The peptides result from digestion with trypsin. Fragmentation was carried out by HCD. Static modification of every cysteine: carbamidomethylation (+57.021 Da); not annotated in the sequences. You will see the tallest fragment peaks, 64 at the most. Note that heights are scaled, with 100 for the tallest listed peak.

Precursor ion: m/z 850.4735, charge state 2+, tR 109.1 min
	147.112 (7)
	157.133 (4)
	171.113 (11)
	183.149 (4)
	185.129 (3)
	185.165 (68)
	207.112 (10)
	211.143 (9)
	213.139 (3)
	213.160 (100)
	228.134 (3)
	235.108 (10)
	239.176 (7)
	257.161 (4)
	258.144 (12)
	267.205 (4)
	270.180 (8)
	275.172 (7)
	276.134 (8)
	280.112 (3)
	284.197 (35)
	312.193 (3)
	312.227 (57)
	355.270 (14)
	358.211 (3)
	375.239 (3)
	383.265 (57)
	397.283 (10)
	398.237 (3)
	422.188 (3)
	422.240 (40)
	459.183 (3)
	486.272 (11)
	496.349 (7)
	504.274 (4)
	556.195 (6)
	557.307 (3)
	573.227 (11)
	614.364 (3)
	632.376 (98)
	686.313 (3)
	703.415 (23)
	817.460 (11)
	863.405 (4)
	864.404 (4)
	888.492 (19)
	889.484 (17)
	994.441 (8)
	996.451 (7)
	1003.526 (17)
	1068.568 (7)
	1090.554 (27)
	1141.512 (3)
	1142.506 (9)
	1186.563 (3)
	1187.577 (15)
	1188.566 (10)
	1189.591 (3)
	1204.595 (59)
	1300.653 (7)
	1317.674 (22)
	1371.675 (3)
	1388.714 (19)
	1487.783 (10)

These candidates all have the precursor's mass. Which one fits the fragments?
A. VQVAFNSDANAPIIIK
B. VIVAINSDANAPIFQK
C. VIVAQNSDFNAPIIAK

Result: B, VIVAINSDANAPIFQK. Matched b and y ions: 3 for A, 18 for B and 7 for C.

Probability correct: 0.99
What each peak is: 147.112 [y1+], 157.133 [int(AI-CO)], 171.113 [int(VA)], 183.149 [int(PI-CO)], 185.129 [int(AI)], 185.165 [a2+], 211.143 [int(PI)], 213.160 [b2+], 228.134 [int(IN)], 257.161 [y2-H2O+], 258.144 [y2-NH3+], 275.172 [y2+], 276.134 [int(FQ)], 284.197 [int(IVA)], 312.227 [b3+], 355.270 [a4+], 358.211 [int(PIF)], 383.265 [b4+], 397.283 [int(IVAI)], 398.237 [int(VAIN)], 422.240 [y3+], 486.272 [int(PIFQ)], 496.349 [b5+], 632.376 [y5+], 703.415 [y6+], 817.460 [y7+], 888.492 [y8+], 1003.526 [y9+], 1068.568 [b11+], 1090.554 [y10+], 1187.577 [y11-NH3+], 1204.595 [y11+], 1300.653 [y12-NH3+], 1317.674 [y12+], 1388.714 [y13+], 1487.783 [y14+]